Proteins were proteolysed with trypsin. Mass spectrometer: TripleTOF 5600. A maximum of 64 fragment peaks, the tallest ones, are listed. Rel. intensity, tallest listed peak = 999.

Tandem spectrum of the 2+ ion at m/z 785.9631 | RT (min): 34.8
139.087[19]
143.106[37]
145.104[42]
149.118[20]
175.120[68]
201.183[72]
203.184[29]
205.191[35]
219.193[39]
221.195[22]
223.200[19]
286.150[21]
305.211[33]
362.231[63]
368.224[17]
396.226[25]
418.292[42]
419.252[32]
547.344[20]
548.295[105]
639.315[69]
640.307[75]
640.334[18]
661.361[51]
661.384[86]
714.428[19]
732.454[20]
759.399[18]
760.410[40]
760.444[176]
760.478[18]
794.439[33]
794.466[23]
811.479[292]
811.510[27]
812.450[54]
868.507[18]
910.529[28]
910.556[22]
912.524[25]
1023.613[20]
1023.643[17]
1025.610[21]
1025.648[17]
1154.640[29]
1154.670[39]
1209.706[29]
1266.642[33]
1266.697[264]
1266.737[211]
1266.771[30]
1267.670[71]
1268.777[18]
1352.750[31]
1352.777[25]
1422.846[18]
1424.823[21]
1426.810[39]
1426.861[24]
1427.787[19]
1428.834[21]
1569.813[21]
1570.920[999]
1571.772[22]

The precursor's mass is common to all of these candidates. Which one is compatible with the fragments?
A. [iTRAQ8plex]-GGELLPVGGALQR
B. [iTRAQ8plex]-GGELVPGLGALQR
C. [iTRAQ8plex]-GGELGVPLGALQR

Best fit: B
Series b and y, matched ions: 8 for A, 11 for B and 8 for C.

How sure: 99%
Interpreted peaks:
p	1570.920
y8	811.479
b5	760.444
b3	548.295
b4	661.384
y1	175.120
b1	362.231
y8-NH3	794.439
cleaved tag	305.211
b2	419.252
y12	1209.706
internal-PGLGA	396.226
y9	910.556
y2-NH3	286.150
a5	732.454
y7	714.428
y10	1023.643